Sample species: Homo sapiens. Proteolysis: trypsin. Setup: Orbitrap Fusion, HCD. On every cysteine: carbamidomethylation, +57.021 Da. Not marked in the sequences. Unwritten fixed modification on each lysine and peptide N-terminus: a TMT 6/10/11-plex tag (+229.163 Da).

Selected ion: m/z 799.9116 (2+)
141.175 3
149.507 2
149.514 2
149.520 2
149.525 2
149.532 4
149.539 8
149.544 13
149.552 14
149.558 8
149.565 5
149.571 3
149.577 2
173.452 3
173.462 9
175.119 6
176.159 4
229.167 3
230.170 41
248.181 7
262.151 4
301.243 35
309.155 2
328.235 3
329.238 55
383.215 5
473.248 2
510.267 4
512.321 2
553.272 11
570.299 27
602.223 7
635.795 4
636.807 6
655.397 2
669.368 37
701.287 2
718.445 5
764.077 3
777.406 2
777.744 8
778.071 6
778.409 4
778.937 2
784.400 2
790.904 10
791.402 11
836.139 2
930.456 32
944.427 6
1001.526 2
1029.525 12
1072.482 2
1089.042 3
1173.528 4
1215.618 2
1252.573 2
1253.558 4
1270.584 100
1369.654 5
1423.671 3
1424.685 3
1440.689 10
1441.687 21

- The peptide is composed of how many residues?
  12 residues.

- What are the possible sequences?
  VPTQCDVPPNSR, 99%

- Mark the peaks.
  y1 at 175.119, intact tag at 230.170, y2 at 262.151, a1 at 301.243, internal PPN at 309.155, b1 at 329.238, y4 at 473.248, y5-17 at 553.272, y5 at 570.299, internal PTQCD at 602.223, y11(2+) at 635.795, b4 at 655.397, y6 at 669.368, internal PTQCDV at 701.287, y7 at 784.400, prec-18(2+) at 790.904, prec-17(2+) at 791.402, b6 at 930.456, y8 at 944.427, a7 at 1001.526, b7 at 1029.525, y9 at 1072.482, y10 at 1173.528, y11-18 at 1252.573, y11-17 at 1253.558, y11 at 1270.584